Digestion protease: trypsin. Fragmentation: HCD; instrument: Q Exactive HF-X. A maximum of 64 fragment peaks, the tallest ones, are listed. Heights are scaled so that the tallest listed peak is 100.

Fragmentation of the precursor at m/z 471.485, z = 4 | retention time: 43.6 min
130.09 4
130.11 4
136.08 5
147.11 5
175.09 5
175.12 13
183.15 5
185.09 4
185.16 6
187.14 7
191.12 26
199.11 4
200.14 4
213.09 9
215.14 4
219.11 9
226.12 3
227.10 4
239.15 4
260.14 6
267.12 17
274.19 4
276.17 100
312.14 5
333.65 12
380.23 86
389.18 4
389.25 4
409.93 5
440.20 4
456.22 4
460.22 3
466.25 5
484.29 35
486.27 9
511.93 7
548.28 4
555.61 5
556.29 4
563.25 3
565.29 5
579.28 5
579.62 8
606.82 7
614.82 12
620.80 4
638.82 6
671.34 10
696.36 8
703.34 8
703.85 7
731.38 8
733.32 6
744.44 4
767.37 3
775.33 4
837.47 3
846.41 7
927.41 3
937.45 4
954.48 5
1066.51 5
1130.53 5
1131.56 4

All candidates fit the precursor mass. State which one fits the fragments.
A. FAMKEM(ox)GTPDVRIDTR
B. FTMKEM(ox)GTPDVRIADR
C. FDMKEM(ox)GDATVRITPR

FAMKEM(ox)GTPDVRIDTR, choice A.

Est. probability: 0.99
Annotated peaks:
| m/z | ion |
|---|---|
| 175.12 | y1 |
| 276.17 | y2 |
| 380.23 | y6^2 |
| 486.27 | y8^2 |
| 565.29 | y10^2 |
| 638.82 | y11^2 |
| 703.34 | y12^2 |
| 511.93 | y13^3 |
| 555.61 | y14^3 |
| 579.28 | y15^3 |
| 219.11 | b2 |
| 606.82 | y11-64^2 |
| 671.34 | y12-64^2 |
| 191.12 | a2 |
| 185.09 | PD-28 internal |
| 199.11 | TP internal |
| 213.09 | PD internal |
| 260.14 | MK internal |
| 389.18 | MKE internal |
| 460.22 | AMKE internal |
| 484.29 | DVRI internal |
| 696.36 | PDVRID internal |
| 579.62 | y15^3 iso1 |